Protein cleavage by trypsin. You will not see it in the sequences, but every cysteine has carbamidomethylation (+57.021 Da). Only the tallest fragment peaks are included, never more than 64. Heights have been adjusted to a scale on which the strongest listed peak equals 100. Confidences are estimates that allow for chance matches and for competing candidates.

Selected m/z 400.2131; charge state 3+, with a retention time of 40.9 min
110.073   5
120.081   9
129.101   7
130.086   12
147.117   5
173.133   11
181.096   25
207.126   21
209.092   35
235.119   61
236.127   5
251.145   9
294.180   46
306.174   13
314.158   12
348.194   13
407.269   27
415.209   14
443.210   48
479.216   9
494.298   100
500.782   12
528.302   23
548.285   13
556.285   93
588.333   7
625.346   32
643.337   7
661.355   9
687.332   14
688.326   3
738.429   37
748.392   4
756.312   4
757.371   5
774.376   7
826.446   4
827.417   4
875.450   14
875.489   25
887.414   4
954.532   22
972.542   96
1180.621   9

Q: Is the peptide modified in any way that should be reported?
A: The answer is no.

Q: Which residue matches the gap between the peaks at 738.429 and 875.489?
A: Gap: 137.060 | Match: histidine (H) | Residue mass: 137.059

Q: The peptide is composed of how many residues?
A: Peptide length = 10 residues.

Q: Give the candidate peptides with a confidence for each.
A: EPPHLMSIFK (high)

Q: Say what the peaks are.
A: imm H at 110.073 | imm F at 120.081 | y1-NH3 at 130.086 | internal PH-CO at 207.126 | b2-H2O at 209.092 | internal PH at 235.119 | internal SIF at 348.194 | y3 at 407.269 | b4-H2O at 443.210 | y4 at 494.298 | y5 at 625.346 | b6-H2O at 687.332 | y6 at 738.429 | y7 at 875.489 | y8-H2O at 954.532 | y8 at 972.542

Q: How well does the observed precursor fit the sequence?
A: The m/z calculates to 400.2145, so the error is -3.5 ppm.

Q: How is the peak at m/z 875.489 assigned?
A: m/z 875.489: y7, the last 7 residues (HLMSIFK), charge 1+.